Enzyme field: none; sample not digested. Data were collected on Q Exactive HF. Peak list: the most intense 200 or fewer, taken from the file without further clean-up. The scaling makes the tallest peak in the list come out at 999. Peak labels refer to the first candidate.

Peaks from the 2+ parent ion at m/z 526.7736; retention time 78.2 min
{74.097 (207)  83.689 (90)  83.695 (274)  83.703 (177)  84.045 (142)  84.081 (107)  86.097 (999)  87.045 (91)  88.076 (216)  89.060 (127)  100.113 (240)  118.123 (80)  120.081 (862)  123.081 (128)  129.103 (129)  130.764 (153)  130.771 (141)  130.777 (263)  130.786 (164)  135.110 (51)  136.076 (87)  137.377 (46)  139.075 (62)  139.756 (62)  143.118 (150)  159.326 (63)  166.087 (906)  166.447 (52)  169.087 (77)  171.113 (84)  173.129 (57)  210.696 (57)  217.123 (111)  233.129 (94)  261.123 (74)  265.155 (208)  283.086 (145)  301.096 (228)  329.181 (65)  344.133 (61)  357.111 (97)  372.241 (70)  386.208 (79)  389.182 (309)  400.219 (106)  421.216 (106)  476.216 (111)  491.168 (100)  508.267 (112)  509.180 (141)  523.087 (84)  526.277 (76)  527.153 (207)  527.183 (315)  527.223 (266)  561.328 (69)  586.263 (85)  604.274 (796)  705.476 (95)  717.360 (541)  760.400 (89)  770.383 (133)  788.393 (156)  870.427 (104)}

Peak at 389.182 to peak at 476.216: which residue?
Here the gap is 87.034, a match for serine (S) with its residue mass of 87.032.

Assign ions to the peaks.
166.087 -> y1; 265.155 -> y2; 261.123 -> b2; 389.182 -> b3; 476.216 -> b4; 604.274 -> b5; 717.360 -> b6; 788.393 -> b7; 586.263 -> b5-H2O; 770.383 -> b7-H2O; 870.427 -> b8-NH3; 233.129 -> a2; 760.400 -> a7; 143.118 -> AV-CO internal; 171.113 -> AV internal; 329.181 -> SQI internal; 400.219 -> SQIA internal; 84.045 -> immonium Q-NH3; 86.097 -> immonium L/I; 120.081 -> immonium F; 136.076 -> immonium Y

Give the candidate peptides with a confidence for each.
PYQSQIAVF
Estimated probability: 0.99

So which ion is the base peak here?
The signal at m/z 86.097 is annotated immonium L/I: the immonium ion of leucine or isoleucine.

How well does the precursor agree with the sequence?
The error is -1.1 ppm relative to the theoretical m/z of 526.7742.

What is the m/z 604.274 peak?
The signal at m/z 604.274 is annotated b5: the first 5 residues (PYQSQ), charge 1+.